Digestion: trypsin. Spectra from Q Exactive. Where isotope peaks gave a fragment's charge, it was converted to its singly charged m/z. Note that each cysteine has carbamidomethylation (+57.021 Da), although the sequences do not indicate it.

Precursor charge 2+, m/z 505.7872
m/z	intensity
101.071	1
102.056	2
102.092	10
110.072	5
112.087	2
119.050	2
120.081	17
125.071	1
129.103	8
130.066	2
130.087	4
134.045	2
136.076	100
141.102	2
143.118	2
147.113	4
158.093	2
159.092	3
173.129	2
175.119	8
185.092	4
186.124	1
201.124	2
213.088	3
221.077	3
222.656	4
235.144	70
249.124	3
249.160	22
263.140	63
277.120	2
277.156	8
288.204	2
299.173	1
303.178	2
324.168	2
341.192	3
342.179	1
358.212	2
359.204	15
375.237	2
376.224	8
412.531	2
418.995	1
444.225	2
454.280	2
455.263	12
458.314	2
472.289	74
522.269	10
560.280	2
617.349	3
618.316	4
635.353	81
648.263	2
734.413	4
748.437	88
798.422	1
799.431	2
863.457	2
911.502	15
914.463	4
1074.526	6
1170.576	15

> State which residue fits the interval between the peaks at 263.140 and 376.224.
The spacing of 113.084 matches leucine or isoleucine (L/I), whose residue mass is 113.084.

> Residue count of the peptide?
8 residues long.

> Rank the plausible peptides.
* VYLYPSRI - 99%

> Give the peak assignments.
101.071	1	?
102.056	2	?
102.092	10	?
110.072	5	?
112.087	2	imm(R-NH3)
119.050	2	?
120.081	17	?
125.071	1	?
129.103	8	?
130.066	2	?
130.087	4	?
134.045	2	?
136.076	100	imm(Y)
141.102	2	?
143.118	2	?
147.113	4	?
158.093	2	?
159.092	3	?
173.129	2	?
175.119	8	?
185.092	4	int. PS
186.124	1	?
201.124	2	?
213.088	3	?
221.077	3	?
222.656	4	?
235.144	70	a2
249.124	3	?
249.160	22	int. YL-CO
263.140	63	b2
277.120	2	?
277.156	8	int. YL
288.204	2	y2
299.173	1	?
303.178	2	?
324.168	2	?
341.192	3	int. PSR
342.179	1	?
358.212	2	b3-H2O
359.204	15	?
375.237	2	y3
376.224	8	b3
412.531	2	?
418.995	1	?
444.225	2	?
454.280	2	y4-H2O
455.263	12	y4-NH3
458.314	2	?
472.289	74	y4
522.269	10	?
560.280	2	?
617.349	3	y5-H2O
618.316	4	?
635.353	81	y5
648.263	2	?
734.413	4	?
748.437	88	y6
798.422	1	?
799.431	2	?
863.457	2	?
911.502	15	y7
914.463	4	?
1074.526	6	?
1170.576	15	?

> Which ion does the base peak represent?
m/z 136.076 is identified as imm(Y), representing the immonium ion of tyrosine.

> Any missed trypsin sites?
1 skipped, after R7.